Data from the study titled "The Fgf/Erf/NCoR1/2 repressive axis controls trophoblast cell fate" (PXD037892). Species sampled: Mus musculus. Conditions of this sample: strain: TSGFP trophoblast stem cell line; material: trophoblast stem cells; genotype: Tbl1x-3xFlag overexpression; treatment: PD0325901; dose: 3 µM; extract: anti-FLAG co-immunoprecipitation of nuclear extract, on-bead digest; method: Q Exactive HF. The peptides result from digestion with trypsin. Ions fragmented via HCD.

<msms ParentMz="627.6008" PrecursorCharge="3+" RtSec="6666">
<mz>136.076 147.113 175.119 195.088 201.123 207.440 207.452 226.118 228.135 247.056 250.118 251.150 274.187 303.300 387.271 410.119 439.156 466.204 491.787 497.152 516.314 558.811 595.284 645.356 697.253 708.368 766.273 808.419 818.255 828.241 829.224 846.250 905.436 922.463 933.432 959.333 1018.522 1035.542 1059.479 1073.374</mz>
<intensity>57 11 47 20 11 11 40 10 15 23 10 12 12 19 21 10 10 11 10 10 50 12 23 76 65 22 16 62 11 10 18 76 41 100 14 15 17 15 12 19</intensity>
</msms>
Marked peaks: 175.12 -> y1; 274.19 -> y2; 387.27 -> y3; 516.31 -> y4; 645.36 -> y5; 808.42 -> y6; 922.46 -> y7; 1035.54 -> y8; 195.09 -> b2; 439.16 -> b4; 697.25 -> b7; 846.25 -> b8; 959.33 -> b9; 1073.37 -> b10; 905.44 -> y7-NH3; 1018.52 -> y8-NH3; 828.24 -> b8-H2O; 829.22 -> b8-NH3; 818.26 -> a8; 228.14 -> int. IN; 136.08 -> Imm-Y
Possible peptides:
#1 GHEDSNGC(+45.99)INYEELVR, probability 99%
Elemental formula: C76H117N23O29S2 | Theoretical neutral mass: 1879.7829 Da | Intensity explained: 72% | Bond coverage: 11 of 15 | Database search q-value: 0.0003 | Measured neutral mass: 1879.781 Da | Cleavage: one end was not made by the enzyme | Residues the ladder does not order: G1-H2, E3-D4, S5-G7